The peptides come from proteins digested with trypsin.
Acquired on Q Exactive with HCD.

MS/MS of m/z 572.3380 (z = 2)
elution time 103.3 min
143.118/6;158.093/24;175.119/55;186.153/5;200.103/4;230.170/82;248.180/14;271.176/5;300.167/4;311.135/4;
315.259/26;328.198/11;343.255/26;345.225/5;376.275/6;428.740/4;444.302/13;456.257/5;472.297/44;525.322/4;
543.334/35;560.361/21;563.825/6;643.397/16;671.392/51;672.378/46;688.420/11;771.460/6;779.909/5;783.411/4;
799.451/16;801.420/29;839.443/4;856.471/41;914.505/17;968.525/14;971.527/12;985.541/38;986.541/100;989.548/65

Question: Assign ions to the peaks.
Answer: 175.119 [y1+], 345.225 [y3+], 672.378 [y6+], 801.420 [y7+], 343.255 [b1+], 472.297 [b2+], 543.334 [b3+], 671.392 [b4+], 799.451 [b5+], 856.471 [b6+], 158.093 [y1-NH3+], 271.176 [y2-NH3+], 328.198 [y3-NH3+], 456.257 [y4-NH3+], 783.411 [y7-H2O+], 525.322 [b3-H2O+], 839.443 [b6-NH3+], 315.259 [a1+], 444.302 [a2+], 643.397 [a4+], 771.460 [a5+], 563.825 [precursor-NH3++], 200.103 [internal AQ], 230.170 [intact tag]

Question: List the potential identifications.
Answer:
  (tmt)-LEAQQGLR	99%

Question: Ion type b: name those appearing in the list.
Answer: b1, b2, b3, b4, b5 and b6.

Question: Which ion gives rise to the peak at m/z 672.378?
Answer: For m/z 672.378, the assignment is y6+: the last 6 residues (AQQGLR), charge 1+.